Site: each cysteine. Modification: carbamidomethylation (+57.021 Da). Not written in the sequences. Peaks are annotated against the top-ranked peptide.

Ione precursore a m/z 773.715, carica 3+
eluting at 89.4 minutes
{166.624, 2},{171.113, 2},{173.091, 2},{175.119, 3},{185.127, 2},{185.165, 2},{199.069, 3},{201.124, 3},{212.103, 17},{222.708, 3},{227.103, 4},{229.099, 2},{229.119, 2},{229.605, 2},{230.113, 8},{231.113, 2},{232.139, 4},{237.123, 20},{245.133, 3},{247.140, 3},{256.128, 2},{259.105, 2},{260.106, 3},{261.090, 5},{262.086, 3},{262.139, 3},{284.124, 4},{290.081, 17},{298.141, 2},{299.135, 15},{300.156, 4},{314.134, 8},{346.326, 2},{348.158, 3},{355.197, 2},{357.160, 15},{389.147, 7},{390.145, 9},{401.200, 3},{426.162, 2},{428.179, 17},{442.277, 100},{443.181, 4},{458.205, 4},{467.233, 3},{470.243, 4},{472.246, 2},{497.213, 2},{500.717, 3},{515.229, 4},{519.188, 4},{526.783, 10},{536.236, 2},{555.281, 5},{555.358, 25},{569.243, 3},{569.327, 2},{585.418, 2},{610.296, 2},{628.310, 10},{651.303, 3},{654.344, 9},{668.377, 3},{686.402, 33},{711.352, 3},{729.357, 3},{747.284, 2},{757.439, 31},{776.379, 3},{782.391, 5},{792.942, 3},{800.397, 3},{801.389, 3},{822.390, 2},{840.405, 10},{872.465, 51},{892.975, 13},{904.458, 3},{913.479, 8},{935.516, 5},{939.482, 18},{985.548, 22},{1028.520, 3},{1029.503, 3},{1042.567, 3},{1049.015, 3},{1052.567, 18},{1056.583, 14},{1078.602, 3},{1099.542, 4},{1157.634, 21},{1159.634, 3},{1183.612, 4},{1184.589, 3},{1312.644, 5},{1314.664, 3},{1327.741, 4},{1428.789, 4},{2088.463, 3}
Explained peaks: {"internal GI": 171.113, "internal TA": 173.091, "y1": 175.119, "internal AI": 185.127, "internal ID-CO": 201.124, "b2-H2O": 212.103, "internal EP": 227.103, "internal ID": 229.119, "b2": 230.113, "y2": 232.139, "internal MI": 245.133, "internal VC": 260.106, "internal CE-CO": 262.086, "internal CE": 290.081, "internal AID": 300.156, "internal VCE": 389.147, "b3": 390.145, "internal TAID": 401.200, "y4": 442.277, "b4": 519.188, "y5": 555.358, "y6": 686.402, "y7": 757.439, "y8": 872.465, "y9": 985.548, "y10": 1056.583, "y11": 1157.634, "y13": 1327.741, "y14": 1428.789}
Hits:
* [Carbamyl]-SVCEPM[Oxidation]QTGITAIDAMIPIGR 85%
Calculated monoisotopic mass: 2318.1069 Da
Bond coverage: 15 of 20
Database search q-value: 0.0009
Protein: ATP synthase subunit alpha (atpA, P27179)
Residues whose order the peaks leave open: S1-V2, P5-Q7, G9-I10, P18-I19

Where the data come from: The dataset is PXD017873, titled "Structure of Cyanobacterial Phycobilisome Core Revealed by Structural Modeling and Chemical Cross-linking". The origin of the sample is Synechocystis sp. PCC 6803 substr. GT-S. The study aims to model the structure of the cyanobacterial phycobilisome core and its coupling to the photosystems. Isolated phycobilisome core preparations were cross-linked with an isotope-coded cross-linker, and the cross-links were identified by mass spectrometry. The cross-link restraints were combined with homology modeling. Conditions of this sample: treatment: BS3 chemical cross-linking. Protein cleavage by trypsin. MS instrument: Q Exactive HF.